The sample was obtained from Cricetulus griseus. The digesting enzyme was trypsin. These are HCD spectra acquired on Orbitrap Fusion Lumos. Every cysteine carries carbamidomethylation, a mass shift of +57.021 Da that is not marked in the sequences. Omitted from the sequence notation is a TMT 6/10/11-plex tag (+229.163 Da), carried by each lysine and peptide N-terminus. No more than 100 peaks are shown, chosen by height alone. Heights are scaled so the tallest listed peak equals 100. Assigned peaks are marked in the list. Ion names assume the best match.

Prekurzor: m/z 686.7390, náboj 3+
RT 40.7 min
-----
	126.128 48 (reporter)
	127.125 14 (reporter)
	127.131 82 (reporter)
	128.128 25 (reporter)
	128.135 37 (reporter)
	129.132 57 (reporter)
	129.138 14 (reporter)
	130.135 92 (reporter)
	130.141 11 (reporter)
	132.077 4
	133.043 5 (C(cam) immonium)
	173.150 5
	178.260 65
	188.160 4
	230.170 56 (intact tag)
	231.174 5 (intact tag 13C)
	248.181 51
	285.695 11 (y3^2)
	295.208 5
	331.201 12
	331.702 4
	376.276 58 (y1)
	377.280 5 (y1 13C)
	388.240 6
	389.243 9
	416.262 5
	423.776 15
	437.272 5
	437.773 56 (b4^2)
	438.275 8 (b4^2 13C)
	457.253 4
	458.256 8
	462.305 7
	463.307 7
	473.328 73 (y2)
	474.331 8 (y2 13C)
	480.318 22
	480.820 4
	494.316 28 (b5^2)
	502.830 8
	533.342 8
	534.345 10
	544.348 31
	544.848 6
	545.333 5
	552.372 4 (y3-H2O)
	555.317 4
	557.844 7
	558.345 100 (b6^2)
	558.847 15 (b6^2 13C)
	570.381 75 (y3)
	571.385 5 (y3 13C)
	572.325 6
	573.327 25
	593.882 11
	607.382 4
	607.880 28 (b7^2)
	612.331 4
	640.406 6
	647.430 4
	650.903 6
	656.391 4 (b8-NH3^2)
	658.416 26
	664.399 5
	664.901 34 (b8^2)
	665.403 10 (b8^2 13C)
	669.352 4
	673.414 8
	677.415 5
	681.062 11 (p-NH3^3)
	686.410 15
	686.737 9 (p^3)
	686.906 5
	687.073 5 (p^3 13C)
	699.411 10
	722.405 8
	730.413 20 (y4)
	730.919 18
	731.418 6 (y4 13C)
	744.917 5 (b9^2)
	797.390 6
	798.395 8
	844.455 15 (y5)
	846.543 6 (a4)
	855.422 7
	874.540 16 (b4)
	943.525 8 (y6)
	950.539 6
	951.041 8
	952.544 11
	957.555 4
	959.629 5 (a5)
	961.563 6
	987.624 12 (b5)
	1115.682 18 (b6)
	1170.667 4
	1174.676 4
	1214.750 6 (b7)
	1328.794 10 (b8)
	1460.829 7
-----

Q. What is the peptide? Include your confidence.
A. GKTEIQVNCPPK
Estimated confidence: 99%
Another precursor seems to contribute: GGGGPGGEQETQELASK, charge 3, m/z 687.36; its peaks: b4 (458.256); y2 (463.307); y3 (534.345); b6 (612.331); y4 (647.430); b7 (669.352); b8 (798.395)